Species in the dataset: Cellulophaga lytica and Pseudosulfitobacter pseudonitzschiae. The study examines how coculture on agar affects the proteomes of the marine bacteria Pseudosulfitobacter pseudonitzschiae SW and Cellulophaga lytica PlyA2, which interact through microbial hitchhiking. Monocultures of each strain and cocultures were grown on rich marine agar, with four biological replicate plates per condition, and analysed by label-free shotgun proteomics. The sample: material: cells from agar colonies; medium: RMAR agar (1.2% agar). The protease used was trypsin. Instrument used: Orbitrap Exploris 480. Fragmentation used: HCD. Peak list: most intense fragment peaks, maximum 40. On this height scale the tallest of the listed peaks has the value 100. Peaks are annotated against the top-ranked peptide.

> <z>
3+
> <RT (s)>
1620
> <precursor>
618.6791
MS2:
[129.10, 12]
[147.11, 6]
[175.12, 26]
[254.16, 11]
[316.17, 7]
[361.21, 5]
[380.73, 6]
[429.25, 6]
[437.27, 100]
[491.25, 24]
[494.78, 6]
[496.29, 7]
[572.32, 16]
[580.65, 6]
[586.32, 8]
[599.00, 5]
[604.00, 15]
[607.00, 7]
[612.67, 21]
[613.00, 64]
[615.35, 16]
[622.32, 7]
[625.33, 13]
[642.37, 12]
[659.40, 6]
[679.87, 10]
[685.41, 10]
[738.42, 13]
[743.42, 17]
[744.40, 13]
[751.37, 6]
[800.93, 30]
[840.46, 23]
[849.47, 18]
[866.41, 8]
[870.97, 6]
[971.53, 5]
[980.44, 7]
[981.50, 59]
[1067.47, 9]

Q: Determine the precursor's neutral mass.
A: With 1.00728 as the proton mass, (m/z − 1.00728) × 3 = 1853.015 Da.

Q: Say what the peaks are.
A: 175.12 y1 +R; 659.40 y5; 380.73 y6 2+ +T; 437.27 y7 2+ +L; 494.78 y8 2+ +D; 615.35 y10 2+ +LQ; 679.87 y11 2+ +E; 744.40 y12 2+ +E; 800.93 y13 2+ +L; 586.32 y14 3+ +R; 254.16 b2 +PR; 496.29 b4 +LE; 625.33 b5 +E; 738.42 b6 +L; 981.50 b8 +QD; 491.25 b8 2+; 840.46 b14 2+; 642.37 y5-NH3; 743.42 y6-NH3; 971.53 y8-NH3; 612.67 precursor-H2O 3+; 613.00 precursor-NH3 3+

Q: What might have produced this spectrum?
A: PRLEELQDLTTQVRR
Est. probability: 99%